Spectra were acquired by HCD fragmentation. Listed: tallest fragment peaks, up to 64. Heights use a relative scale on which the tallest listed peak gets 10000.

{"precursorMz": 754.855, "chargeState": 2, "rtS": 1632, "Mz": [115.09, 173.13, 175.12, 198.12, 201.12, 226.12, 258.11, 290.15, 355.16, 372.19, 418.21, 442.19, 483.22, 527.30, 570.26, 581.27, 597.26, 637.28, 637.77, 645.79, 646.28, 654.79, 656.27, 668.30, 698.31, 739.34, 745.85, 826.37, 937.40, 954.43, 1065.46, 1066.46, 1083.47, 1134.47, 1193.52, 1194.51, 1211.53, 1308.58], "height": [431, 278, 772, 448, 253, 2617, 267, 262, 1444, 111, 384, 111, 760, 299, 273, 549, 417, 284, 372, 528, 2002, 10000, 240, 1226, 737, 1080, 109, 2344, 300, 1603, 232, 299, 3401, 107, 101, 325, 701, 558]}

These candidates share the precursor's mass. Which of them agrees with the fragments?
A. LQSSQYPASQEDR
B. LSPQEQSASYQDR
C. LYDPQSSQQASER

B, which is LSPQEQSASYQDR.

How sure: near certain
Interpreted peaks: 654.79 y11++; 1083.47 y9; 226.12 int. PQ; 826.37 y7; 646.28 y11-NH3++; 954.43 y8; 355.16 int. PQE; 668.30 y5; 739.34 y6; 175.12 y1; 483.22 int. PQEQ; 698.31 y12++; 1211.53 y10; 1308.58 y11; 581.27 y4; 645.79 y11-H2O++; 198.12 int. PQ-CO; 597.26 y10-H2O++; 418.21 y3; 1194.51 y10-NH3; 937.40 y8-NH3; 1066.46 y9-H2O iso1; 173.13 a2; 570.26 int. PQEQS; 258.11 int. QE; 290.15 y2; 201.12 b2; 1065.46 y9-H2O; 442.19 int. SPQE; 745.85 precursor-H2O++; 1193.52 y10-H2O